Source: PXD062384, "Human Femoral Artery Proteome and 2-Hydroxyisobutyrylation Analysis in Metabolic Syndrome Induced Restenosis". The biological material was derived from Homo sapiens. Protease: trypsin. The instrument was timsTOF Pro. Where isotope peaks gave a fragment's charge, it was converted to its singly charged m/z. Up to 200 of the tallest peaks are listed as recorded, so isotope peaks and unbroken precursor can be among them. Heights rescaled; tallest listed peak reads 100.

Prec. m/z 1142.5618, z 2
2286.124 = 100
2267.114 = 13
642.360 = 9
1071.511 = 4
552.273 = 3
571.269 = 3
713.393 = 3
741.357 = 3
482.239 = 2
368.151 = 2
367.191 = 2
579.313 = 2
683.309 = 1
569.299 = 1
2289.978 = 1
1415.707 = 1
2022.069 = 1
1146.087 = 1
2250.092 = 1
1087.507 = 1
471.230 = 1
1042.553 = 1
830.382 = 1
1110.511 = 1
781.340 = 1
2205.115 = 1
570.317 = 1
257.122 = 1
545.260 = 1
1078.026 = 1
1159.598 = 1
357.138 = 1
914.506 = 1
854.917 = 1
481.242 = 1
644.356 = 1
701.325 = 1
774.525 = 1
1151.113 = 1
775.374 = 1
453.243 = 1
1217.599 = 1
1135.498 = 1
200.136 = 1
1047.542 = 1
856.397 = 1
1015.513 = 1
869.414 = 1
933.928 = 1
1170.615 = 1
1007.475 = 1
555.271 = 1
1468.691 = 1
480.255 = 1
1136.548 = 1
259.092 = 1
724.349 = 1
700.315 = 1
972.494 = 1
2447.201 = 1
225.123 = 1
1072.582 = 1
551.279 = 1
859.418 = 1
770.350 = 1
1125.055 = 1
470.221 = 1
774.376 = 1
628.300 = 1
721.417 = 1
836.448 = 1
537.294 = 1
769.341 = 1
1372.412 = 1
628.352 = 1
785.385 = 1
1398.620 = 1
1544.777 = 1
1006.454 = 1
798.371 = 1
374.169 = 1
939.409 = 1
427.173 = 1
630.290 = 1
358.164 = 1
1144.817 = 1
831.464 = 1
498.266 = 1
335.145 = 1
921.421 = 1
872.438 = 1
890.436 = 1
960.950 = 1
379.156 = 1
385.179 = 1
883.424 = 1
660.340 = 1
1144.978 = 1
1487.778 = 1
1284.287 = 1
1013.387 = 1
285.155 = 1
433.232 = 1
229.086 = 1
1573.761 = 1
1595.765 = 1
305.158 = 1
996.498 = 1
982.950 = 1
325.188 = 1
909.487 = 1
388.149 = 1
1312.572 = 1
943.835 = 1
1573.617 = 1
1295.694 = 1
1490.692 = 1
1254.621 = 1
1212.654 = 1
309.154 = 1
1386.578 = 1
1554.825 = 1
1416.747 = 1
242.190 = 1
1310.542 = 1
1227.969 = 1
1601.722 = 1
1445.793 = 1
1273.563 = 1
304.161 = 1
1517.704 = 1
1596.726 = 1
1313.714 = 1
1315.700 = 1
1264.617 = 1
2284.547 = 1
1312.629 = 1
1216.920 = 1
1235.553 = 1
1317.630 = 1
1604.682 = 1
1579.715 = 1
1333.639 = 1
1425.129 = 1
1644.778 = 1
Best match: QQQLAGN[Deamidated]GAPFEESLAPLQER
Posterior probability: 0.85
Next best: none of these (0.15)
PTMs: deamidation on N7 | Precursor error: -1.8 ppm | Species: Homo sapiens | Observed mass: 2283.109 Da
Interpreted peaks: [(257.12, "b2"), (304.16, "y2"), (368.15, "b3-NH3"), (385.18, "b3"), (480.26, "b4-H2O"), (481.24, "b4-NH3"), (498.27, "b4"), (552.27, "b5-NH3"), (569.30, "b5"), (642.36, "y5"), (713.39, "y6"), (741.36, "b7"), (781.34, "b8-NH3"), (798.37, "b8"), (869.41, "b9"), (1042.55, "y9"), (1415.71, "y12")]